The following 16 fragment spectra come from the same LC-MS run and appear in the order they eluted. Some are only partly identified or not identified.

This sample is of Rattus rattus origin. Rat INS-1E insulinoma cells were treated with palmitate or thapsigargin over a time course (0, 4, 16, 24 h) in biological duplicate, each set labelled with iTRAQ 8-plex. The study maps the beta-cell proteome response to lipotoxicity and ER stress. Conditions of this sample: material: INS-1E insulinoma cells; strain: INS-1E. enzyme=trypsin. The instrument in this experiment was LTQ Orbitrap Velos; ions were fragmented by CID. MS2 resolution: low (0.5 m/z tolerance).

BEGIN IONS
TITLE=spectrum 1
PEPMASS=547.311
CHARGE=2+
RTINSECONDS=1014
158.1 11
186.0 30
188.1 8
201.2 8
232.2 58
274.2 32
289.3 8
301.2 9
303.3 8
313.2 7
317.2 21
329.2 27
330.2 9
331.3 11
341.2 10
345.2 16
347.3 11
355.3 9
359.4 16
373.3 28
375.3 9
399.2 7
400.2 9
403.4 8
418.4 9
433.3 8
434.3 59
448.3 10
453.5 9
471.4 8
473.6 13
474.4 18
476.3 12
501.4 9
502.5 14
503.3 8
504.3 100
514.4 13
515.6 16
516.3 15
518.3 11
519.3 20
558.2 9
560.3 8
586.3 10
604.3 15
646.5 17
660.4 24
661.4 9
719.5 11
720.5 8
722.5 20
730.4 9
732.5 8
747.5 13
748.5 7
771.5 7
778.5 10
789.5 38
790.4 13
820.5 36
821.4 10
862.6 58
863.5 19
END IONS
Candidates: no reliable match

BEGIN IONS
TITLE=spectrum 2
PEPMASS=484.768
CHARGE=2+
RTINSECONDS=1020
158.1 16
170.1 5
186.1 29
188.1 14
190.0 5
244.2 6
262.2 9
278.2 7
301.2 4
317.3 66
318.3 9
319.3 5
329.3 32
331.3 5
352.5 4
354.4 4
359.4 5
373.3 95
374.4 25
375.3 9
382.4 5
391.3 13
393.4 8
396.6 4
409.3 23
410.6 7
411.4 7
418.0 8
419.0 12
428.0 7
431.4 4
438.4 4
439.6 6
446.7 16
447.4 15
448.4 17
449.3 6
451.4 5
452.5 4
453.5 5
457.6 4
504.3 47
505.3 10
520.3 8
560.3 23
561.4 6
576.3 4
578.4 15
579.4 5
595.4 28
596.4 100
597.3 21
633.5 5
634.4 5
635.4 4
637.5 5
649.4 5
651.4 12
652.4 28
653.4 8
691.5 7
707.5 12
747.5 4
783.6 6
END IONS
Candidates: no reliable match

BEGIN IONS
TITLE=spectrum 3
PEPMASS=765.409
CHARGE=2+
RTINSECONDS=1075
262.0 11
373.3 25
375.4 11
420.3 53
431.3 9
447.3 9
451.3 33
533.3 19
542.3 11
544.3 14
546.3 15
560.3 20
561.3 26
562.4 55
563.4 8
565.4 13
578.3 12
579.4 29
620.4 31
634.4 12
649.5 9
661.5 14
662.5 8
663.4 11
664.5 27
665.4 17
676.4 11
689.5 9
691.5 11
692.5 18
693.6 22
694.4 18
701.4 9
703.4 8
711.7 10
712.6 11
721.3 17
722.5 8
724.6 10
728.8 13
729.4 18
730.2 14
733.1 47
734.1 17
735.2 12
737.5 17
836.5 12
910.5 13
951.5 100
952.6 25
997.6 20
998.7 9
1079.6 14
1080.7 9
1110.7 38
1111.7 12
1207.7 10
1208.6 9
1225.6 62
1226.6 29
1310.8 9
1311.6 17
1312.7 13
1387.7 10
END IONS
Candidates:
1. (itraq8)-DLSSEDQK(itraq8) | fair
Fragment annotation:
420.3  b1+
451.3  y1+
533.3  b2+
561.3  y2-H2O+
562.4  y2-NH3+
563.4  y2-NH3+ M+1
579.4  y2+
620.4  b3+
676.4  y3-H2O+
689.5  b4-H2O+
694.4  y3+
836.5  b5+
910.5  y5+
951.5  b6+
952.6  b6+ M+1
997.6  y6+
998.7  y6+ M+1
1079.6  b7+
1080.7  b7+ M+1
1110.7  y7+
1111.7  y7+ M+1

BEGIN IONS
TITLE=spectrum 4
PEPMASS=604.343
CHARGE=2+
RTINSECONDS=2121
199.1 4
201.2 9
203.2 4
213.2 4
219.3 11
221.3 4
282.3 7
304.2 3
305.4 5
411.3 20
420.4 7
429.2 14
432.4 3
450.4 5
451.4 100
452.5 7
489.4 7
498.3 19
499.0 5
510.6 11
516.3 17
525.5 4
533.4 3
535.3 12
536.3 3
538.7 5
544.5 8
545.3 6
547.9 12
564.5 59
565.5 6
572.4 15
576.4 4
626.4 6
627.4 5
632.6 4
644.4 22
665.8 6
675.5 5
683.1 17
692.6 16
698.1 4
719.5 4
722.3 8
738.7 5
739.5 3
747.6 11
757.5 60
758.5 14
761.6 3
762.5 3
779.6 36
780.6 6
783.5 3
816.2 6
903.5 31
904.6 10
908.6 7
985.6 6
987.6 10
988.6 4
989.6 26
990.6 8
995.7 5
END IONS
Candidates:
1. (ac)-AVSESQLK(itraq8) | firm
Monoisotopic mass: 1206.6763 Da
Bond coverage: 7 of 7
Residues the ladder does not order: none
Fragment annotation:
213.2  b2+
282.3  b3-H2O+
411.3  b4-H2O+
429.2  b4+
451.4  y1+
452.5  y1+ M+1
498.3  b5-H2O+ or y6++
516.3  b5+
547.9  y7++
564.5  y2+
565.5  y2+ M+1
626.4  b6-H2O+
644.4  b6+
675.5  y3-NH3+
692.6  y3+
757.5  b7+
758.5  b7+ M+1
761.6  y4-H2O+
762.5  y4-NH3+
779.6  y4+
780.6  y4+ M+1
908.6  y5+
995.7  y6+

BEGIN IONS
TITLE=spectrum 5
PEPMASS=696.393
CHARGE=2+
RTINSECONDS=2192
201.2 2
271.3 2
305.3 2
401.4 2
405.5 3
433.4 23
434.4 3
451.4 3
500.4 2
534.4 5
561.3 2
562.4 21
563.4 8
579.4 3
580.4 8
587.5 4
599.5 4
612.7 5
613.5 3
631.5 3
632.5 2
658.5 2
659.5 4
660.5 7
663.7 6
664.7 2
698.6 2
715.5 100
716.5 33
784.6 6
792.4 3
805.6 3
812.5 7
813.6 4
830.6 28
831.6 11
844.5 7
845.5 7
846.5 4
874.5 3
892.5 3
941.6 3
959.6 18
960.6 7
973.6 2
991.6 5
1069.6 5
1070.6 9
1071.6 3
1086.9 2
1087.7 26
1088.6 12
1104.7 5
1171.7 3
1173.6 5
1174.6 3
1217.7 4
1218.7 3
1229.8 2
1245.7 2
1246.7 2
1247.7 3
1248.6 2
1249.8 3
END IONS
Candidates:
1. (itraq8)-QQPAGRAGFR | fair
Fragment annotation:
305.3  y2-NH3+
405.5  a1+
433.4  b1+
434.4  b1+ M+1
561.3  b2+
658.5  b3+
831.6  y8+
941.6  y9-H2O+
959.6  y9+
960.6  y9+ M+1
1070.6  b8+
1071.6  b8+ M+1
1217.7  b9+
1218.7  b9+ M+1

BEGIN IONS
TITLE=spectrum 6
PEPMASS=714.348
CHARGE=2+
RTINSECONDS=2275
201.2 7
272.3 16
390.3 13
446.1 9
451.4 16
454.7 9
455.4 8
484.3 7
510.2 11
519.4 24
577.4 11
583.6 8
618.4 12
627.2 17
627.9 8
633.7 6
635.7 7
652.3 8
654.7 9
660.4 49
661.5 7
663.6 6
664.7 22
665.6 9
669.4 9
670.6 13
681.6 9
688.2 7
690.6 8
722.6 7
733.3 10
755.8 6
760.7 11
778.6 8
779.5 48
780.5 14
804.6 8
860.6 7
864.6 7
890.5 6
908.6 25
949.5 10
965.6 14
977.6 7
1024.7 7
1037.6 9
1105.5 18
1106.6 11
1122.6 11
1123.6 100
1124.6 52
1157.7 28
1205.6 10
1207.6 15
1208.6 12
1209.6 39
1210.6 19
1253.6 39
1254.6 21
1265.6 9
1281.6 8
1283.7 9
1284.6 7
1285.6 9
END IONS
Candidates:
1. (itraq8)-M(ox)IC(cam)ALDNDR | speculative
Fragment annotation:
519.4  y4+
1024.7  b6+
1253.6  b8+
1254.6  b8+ M+1

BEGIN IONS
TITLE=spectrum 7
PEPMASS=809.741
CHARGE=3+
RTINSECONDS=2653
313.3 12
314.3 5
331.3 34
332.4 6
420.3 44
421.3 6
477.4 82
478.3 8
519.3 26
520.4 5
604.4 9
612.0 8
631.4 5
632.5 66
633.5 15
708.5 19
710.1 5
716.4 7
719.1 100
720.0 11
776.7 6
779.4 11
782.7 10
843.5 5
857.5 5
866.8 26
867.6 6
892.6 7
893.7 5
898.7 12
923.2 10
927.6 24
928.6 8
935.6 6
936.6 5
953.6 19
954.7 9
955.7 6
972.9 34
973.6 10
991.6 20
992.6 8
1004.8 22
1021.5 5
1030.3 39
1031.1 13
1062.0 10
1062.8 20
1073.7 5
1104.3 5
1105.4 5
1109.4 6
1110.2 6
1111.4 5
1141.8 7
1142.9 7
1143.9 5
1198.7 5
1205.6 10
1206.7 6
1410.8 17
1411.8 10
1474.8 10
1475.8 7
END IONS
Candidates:
1. (itraq8)-DVIPM(ox)DTLGPDGYSTVDRR | good
Monoisotopic mass: 2426.2054 Da
Bond coverage: 8 of 18
Residues the ladder does not order: P4-M5, T7-L8, G9-D11, G12-D17
Fragment annotation:
313.3  y2-H2O+
331.3  y2+
420.3  b1+
421.3  b1+ M+1
477.4  y8++
519.3  b2+
520.4  b2+ M+1
604.4  a3+
612.0  y11++
632.5  b3+
633.5  b3+ M+1
710.1  y13-H2O++
716.4  y6-NH3+
719.1  y13++
776.7  y14++
898.7  y16++
935.6  y8-H2O+
953.6  y8+
954.7  y8+ M+1
991.6  b6+ or b16++
1004.8  y18++
1205.6  b8+ or y11-NH3+
1474.8  b11+
1475.8  b11+ M+1

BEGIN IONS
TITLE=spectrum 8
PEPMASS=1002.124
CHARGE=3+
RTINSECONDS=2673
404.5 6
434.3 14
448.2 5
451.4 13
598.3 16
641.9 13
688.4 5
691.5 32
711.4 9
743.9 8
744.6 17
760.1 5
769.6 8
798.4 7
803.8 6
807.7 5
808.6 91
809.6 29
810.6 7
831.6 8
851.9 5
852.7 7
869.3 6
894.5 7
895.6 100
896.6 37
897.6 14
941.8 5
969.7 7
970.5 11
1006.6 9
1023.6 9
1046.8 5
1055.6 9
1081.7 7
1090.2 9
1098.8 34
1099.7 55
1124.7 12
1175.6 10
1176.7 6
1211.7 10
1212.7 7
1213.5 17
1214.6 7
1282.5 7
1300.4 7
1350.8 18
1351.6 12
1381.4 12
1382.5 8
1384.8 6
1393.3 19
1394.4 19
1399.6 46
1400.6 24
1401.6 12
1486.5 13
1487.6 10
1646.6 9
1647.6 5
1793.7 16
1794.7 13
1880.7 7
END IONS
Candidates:
1. (itraq8)-EC(cam)C(cam)DTQDSVSC(cam)FSTQSPLM(ox)K(itraq8) | firm
Monoisotopic mass: 3003.3544 Da
Bond coverage: 16 of 19
Residues the ladder does not order: C2-D4, Q6-D7
Fragment annotation:
434.3  b1+
451.4  y1+
598.3  y2+
711.4  y3+
743.9  b10++
760.1  y10++
803.8  y11++
808.6  y4+
809.6  y4+ M+1
869.3  b4+
895.6  y5+
970.5  b5+
1006.6  y6-NH3+
1023.6  y6+
1055.6  b15++
1090.2  b16-H2O++
1098.8  b16++ or b6+
1124.7  y7+
1211.7  y8+
1212.7  y8+ M+1
1213.5  b7+
1214.6  b7+ M+1
1282.5  b8-H2O+
1300.4  b8+
1399.6  b9+
1400.6  b9+ M+1
1486.5  b10+
1487.6  b10+ M+1
1646.6  b11+
1647.6  b11+ M+1
1793.7  b12+
1794.7  b12+ M+1
1880.7  b13+

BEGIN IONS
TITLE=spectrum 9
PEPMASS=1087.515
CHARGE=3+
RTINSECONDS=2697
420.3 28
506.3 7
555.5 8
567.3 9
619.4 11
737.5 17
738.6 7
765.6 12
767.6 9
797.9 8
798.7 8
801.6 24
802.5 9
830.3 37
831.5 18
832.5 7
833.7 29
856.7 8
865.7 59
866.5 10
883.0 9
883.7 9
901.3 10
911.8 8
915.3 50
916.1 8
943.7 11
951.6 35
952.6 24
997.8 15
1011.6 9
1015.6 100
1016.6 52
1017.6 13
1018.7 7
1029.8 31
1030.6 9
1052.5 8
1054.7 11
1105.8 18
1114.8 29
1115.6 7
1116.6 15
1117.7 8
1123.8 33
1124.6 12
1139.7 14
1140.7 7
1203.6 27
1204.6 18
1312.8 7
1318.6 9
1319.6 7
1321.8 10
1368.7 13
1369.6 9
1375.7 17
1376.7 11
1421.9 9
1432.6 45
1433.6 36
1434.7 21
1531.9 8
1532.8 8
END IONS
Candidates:
1. (itraq8)-DM(ox)PHPLAGSSSEEAVGGDSTPSPDLLM(ox)AR | firm
Monoisotopic mass: 3259.5280 Da
Bond coverage: 17 of 28
Residues the ladder does not order: P3-H4, P5-L6, A7-G8, S9-E12, P21-S22, P23-D24, L26-R29
Fragment annotation:
420.3  b1+
506.3  y4+
567.3  b2+
619.4  y5+
765.6  b12++
801.6  b4+
802.5  b4+ M+1
830.3  b13++
831.5  y7+
832.5  y7+ M+1
865.7  b14++
915.3  b15++
943.7  b16++
1011.6  b6+
1015.6  y9+
1016.6  y9+ M+1
1029.8  b18++
1052.5  y21-H2O++
1116.6  y10+
1117.7  y10+ M+1
1123.8  b20++
1139.7  b8+
1140.7  b8+ M+1
1203.6  y11+
1204.6  y11+ M+1
1312.8  b24-H2O++
1318.6  y12+
1319.6  y12+ M+1
1321.8  b24++
1375.7  y13+
1376.7  y13+ M+1
1432.6  y14+
1433.6  y14+ M+1
1531.9  y15+
1532.8  y15+ M+1

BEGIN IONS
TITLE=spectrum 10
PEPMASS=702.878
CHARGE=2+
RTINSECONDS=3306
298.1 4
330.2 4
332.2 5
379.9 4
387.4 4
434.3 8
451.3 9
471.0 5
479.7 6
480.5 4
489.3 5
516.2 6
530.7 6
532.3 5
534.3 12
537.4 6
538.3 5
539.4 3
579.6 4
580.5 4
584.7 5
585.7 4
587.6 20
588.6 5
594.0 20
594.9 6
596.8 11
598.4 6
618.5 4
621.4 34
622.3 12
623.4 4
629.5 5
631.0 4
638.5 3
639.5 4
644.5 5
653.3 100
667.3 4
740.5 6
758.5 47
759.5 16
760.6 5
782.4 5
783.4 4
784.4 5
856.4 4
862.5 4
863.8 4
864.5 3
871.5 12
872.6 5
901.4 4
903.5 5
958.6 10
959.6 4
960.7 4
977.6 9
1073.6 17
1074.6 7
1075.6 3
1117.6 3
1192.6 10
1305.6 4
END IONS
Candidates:
1. (itraq8)-NDNQQAAALR | speculative
Fragment annotation:
516.2  b2-H2O+
534.3  b2+
629.5  y6+
758.5  b4-H2O+
871.5  y8+
872.6  y8+ M+1
958.6  b6-NH3+
959.6  b6-NH3+ M+1
1117.6  b8+

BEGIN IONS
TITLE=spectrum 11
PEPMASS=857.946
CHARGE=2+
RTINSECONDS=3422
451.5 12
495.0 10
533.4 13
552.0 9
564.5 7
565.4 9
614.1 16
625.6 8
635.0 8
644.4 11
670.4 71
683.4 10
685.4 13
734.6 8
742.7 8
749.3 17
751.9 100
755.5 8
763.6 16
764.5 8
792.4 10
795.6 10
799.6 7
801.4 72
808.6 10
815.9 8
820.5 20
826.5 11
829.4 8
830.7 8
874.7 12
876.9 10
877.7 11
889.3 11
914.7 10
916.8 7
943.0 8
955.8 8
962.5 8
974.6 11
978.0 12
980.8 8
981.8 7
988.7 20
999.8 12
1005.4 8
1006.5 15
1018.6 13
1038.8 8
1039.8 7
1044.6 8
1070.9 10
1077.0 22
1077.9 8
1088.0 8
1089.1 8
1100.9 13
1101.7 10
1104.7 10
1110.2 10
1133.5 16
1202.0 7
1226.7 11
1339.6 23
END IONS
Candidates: not identified

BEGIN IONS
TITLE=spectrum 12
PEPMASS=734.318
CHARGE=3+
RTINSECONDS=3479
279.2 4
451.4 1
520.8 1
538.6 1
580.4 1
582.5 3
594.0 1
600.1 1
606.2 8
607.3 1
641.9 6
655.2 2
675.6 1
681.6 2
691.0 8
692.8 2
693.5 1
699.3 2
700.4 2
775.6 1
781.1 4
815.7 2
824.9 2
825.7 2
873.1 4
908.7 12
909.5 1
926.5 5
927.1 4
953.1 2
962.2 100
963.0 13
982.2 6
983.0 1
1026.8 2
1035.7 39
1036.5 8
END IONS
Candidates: not identified

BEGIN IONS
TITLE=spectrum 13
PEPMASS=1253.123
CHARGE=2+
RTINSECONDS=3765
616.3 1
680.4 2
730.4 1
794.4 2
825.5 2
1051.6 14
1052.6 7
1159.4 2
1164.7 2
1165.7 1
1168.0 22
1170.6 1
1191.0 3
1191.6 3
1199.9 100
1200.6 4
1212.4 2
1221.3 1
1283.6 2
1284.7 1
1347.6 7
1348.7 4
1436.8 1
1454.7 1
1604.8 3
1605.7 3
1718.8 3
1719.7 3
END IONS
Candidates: none found

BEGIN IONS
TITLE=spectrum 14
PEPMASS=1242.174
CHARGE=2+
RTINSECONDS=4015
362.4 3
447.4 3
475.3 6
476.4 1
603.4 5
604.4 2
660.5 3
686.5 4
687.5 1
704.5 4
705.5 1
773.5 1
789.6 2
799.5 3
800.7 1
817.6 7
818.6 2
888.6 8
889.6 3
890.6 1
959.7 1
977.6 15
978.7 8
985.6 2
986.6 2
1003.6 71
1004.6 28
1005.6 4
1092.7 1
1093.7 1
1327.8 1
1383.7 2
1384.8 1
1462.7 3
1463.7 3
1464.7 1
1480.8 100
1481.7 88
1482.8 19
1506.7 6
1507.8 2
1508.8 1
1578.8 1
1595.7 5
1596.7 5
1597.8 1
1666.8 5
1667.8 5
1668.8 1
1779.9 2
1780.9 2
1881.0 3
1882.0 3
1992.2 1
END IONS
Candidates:
1. (itraq8)-GIQTLADPGSFDSSAFALLLR | firm
Monoisotopic mass: 2482.3374 Da
Bond coverage: 9 of 20
Residues the ladder does not order: P8-D12, S14-R21
Fragment annotation:
362.4  b1+
447.4  a2+
475.3  b2+
476.4  b2+ M+1
603.4  b3+
604.4  b3+ M+1
686.5  b4-H2O+
704.5  b4+
705.5  b4+ M+1
799.5  b5-H2O+
800.7  b5-H2O+ M+1
817.6  b5+
818.6  b5+ M+1
888.6  b6+
889.6  b6+ M+1
890.6  y8+
977.6  y9+
978.7  y9+ M+1
985.6  b7-H2O+
986.6  b7-NH3+
1003.6  b7+
1004.6  b7+ M+1
1462.7  y14-H2O+
1480.8  y14+
1481.7  y14+ M+1
1506.7  b12+
1507.8  b12+ M+1
1595.7  y15+
1596.7  y15+ M+1
1666.8  y16+
1667.8  y16+ M+1
1779.9  y17+
1780.9  y17+ M+1

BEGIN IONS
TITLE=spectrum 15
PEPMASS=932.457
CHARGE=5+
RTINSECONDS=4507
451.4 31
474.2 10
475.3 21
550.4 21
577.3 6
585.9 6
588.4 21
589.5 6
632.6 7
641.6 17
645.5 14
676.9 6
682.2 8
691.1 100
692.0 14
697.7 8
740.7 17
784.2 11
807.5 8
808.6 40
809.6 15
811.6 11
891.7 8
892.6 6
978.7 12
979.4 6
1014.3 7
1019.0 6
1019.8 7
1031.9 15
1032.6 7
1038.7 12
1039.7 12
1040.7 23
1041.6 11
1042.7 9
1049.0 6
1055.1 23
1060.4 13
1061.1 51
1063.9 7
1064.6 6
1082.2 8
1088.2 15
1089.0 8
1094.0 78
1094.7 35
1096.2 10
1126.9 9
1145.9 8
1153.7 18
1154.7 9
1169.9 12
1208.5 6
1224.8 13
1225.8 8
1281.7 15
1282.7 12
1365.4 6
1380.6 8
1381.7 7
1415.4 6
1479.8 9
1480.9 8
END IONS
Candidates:
1. (itraq8)-GILGYTEDQVVSC(cam)DFNSNSHSSTFDAGAGIALNDNFVK(itraq8) | good
Monoisotopic mass: 4657.2492 Da
Bond coverage: 14 of 37
Residues the ladder does not order: G1-I2, T6-E7, D8-Q9, C13-I30, A31-L32, N33-D34, N35-F36
Fragment annotation:
451.4  y1+
475.3  b2+
550.4  y2+
588.4  b3+
589.5  b3+ M+1
641.6  b9++
645.5  b4+
691.1  b10++
808.6  b5+
809.6  b5+ M+1
811.6  y4+
1031.9  y26+++
1038.7  b7+
1040.7  y6+
1041.6  y6+ M+1
1126.9  y29+++
1153.7  y7+ or b8+
1224.8  y8+
1225.8  y8+ M+1
1281.7  b9+
1282.7  b9+ M+1
1380.6  b10+
1381.7  b10+ M+1
1479.8  b11+
1480.9  b11+ M+1

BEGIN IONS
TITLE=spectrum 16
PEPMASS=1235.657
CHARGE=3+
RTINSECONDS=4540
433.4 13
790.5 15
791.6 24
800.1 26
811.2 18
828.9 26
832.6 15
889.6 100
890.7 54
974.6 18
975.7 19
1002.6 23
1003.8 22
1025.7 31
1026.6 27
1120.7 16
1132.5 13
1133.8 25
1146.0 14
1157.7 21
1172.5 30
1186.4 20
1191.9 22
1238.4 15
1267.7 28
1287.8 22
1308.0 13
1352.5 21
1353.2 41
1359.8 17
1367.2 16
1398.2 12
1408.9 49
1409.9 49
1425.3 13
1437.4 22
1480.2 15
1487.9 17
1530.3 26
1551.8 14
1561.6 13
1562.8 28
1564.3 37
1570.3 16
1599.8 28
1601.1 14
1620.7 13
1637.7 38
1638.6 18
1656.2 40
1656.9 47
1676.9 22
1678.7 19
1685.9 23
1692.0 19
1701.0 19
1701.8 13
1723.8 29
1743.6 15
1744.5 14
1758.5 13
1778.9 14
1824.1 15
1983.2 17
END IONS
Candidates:
1. (itraq8)-QLVETVSC(cam)GGNLLM(ox)NIGPTLDGIIPVIFEER | good
Monoisotopic mass: 3703.9472 Da
Bond coverage: 8 of 30
Residues the ladder does not order: Q1-V6, S7-L12, L13-I16, P18-L20, G22-I23, P25-R31
Fragment annotation:
433.4  b1+ or y3+
800.1  y14++
828.9  y15++
889.6  y7+
890.7  y7+ M+1
974.6  b6+
1002.6  y8+
1025.7  b16++
1172.5  y10+
1287.8  y11+
1352.5  b23++
1408.9  b24++
1562.8  b12+
1656.2  y15+